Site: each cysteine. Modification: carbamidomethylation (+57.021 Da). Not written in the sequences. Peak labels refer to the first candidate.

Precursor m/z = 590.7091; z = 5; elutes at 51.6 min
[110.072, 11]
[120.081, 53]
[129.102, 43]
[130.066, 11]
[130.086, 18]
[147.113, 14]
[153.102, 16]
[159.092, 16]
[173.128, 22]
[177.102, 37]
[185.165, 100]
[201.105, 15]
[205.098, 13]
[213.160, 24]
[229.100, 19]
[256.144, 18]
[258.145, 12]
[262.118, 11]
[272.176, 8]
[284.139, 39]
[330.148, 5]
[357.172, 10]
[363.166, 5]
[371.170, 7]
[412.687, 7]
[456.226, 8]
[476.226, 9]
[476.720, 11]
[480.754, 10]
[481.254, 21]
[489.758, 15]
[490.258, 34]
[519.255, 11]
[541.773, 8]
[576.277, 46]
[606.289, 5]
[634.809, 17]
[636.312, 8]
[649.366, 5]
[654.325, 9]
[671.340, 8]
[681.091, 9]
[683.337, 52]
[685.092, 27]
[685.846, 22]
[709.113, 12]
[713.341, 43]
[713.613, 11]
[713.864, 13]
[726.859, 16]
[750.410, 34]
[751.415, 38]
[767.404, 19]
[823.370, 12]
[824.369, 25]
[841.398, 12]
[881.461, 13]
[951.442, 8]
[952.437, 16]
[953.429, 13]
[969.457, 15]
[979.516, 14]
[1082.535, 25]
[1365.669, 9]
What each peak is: y1 +K (147.113), y4 +GWE (519.255), y5 +G (576.277), y6 +H (713.341), y6^2 (357.172), y7 +Q (841.398), y8 +Q (969.457), y9 +I (1082.535), y9^2 (541.773), y10^2 +W (634.809), y11 +P (1365.669), y11^2 (683.337), y12^2 +S (726.859), b2 +VL (213.160), y1-18 (129.102), y1-17 (130.086), y2-18 (258.145), y2-17^2 (130.066), y7-17 (824.369), y7-17^2 (412.687), y8-18 (951.442), y8-17 (952.437), y8-18^2 (476.226), y8-17^2 (476.720), a2 (185.165), int(GF-28) (177.102), int(GF) (205.098), int(PW-28) (256.144), int(NF) (262.118), int(PW) (284.139), int(GFGT) (363.166), int(SPW) (371.170), Imm-H (110.072), Imm-F (120.081), Imm-W (159.092)
Potential peptides:
1. VLGFGTKYLKENFSPWIQQHGGWEK, probability 0.90
Error: +4.0 ppm | Matched intensity: 64% | Bonds covered: 11 of 24 | From protein: Apoptosis facilitator Bcl-2-like protein 14 (BCL2L14, Q9BZR8) | Observed mass: 2948.509 Da

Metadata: The sample material stems from Homo sapiens. Digest: trypsin. For these spectra the fragmentation method was HCD.